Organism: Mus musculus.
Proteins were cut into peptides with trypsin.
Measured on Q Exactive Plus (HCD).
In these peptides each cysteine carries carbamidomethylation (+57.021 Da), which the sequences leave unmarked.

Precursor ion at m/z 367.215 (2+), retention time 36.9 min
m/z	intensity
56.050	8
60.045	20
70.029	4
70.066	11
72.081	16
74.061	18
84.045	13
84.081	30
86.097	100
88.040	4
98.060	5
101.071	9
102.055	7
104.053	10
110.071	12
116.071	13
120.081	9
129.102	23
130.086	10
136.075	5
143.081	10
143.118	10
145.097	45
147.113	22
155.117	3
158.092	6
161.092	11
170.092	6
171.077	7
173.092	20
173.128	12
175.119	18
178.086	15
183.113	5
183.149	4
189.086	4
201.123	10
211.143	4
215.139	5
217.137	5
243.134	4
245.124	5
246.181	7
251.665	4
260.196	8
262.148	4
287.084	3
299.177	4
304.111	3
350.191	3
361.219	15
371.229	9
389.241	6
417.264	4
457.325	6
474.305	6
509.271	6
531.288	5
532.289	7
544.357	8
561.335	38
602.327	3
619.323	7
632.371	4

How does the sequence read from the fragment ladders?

Precursor m/z = 367.215, charge = 2+, neutral mass = 732.415 Da.

y ions, from the C-terminus, starting at water plus a proton (19.018):
y1 175.119: +156.101 = R
y2 262.148: +87.029 = S
y3 361.219: +99.071 = V
y4 474.305: +113.086 = L/I
y5 561.335: +87.030 = S
y6 632.371: +71.036 = A
Last y ion to MH+: 101.05 = T

Calculated mass 732.413 Da; matched peptide TASLVSR. The ladders do not distinguish L from I.

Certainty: high
Marked peaks:
mz,ion
60.045,imm(S)
72.081,imm(V)
74.061,a1
86.097,imm(L/I)
145.097,a2
158.092,y1-NH3
173.092,b2
173.128,internal SL-CO
175.119,y1
183.113,internal SL-H2O
201.123,internal SL
245.124,y2-NH3
262.148,y2
361.219,y3
371.229,internal ASLV
474.305,y4
561.335,y5
632.371,y6